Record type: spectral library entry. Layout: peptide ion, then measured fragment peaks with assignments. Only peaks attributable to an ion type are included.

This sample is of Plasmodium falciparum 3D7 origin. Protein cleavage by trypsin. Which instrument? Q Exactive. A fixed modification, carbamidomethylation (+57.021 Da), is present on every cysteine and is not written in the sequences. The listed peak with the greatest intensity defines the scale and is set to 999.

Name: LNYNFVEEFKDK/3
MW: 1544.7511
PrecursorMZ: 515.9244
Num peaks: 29
120.081 999 immonium F
129.102 848 y1-H2O
130.086 160 y1-NH3
136.076 979 immonium Y
147.113 175 y1
200.139 122 a2
211.108 272 b2-NH3
228.134 416 b2
234.124 246 int. NF-CO
244.129 105 y2-H2O
250.119 476 int. NY-CO
259.093 162 int. EE
262.119 141 int. NF
262.140 332 y2
276.171 271 int. FK
278.114 679 int. NY
358.160 107 int. VEE
390.235 240 y3
391.198 154 b3
392.157 132 int. NYN
425.182 117 int. YNF
537.304 322 y4
648.335 100 y5-H2O
666.346 261 y5
777.378 334 y6-H2O
795.388 692 y6
894.457 403 y7
1041.526 265 y8
1155.569 169 y9
Confidence: very high

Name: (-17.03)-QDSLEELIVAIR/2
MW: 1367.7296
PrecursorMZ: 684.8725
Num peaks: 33
158.093 97 y1-NH3
173.129 233 int. SL-CO
175.120 802 y1
185.130 69 int. AI
199.182 307 int. LI-CO
201.125 111 int. SL
215.140 86 int. LE-CO
227.177 243 int. LI
241.083 135 int. EE-H2O
243.135 322 int. LE
259.094 506 int. EE
271.178 108 y2-NH3
284.198 63 int. IVA
288.205 256 y2
314.100 148 b3
330.168 74 int. SLE
342.218 96 y3-NH3
354.168 82 int. LEE-H2O
359.242 814 y3
372.179 208 int. LEE
399.190 553 a4
409.174 272 b4-H2O
427.185 557 b4
441.284 61 y4-NH3
458.311 999 y4
556.228 391 b5
571.396 808 y5
667.260 76 b6-H2O
795.513 75 y7-H2O
798.356 93 b7
813.523 950 y7
924.555 143 y8-H2O
942.567 664 y8
Confidence: very high